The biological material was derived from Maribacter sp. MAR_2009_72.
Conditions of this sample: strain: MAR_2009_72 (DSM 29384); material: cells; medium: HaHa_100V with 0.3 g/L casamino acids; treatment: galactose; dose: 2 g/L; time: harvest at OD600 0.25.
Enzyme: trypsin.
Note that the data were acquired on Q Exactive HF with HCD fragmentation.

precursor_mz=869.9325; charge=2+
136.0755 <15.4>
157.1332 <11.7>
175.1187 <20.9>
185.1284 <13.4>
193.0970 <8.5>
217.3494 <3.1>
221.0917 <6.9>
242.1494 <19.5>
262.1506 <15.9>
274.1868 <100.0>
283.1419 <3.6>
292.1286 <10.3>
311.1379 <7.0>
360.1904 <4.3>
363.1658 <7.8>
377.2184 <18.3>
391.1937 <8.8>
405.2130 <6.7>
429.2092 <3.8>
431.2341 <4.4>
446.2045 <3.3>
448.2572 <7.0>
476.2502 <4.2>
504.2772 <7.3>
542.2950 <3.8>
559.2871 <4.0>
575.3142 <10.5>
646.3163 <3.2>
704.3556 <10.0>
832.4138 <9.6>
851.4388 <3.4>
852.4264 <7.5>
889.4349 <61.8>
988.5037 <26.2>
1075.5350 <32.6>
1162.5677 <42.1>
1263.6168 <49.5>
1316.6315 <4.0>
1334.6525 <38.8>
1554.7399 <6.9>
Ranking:
1. ALGYATSSVGQEALESR - firm, 99%
Calculated monoisotopic mass: 1737.8533 Da; Precursor error: -1.7 ppm; Cleavages seen: 15 of 16; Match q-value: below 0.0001; Precursor neutral mass: 1737.850 Da; Residues whose order the peaks leave open: A1-L2
Ion assignments: imm Y at 136.0755, a2 at 157.1332, y1 at 175.1187, b2 at 185.1284, int. GY-CO at 193.0970, int. GY at 221.0917, b3 at 242.1494, y2 at 262.1506, int. GYA at 292.1286, a4 at 377.2184, y3 at 391.1937, b4 at 405.2130, a5 at 448.2572, b5 at 476.2502, y4 at 504.2772, b6-H2O at 559.2871, y5 at 575.3142, b7-H2O at 646.3163, y6 at 704.3556, y7 at 832.4138, y8 at 889.4349, y9 at 988.5037, y10 at 1075.5350, y11 at 1162.5677, y12 at 1263.6168, y13-H2O at 1316.6315, y13 at 1334.6525, y15 at 1554.7399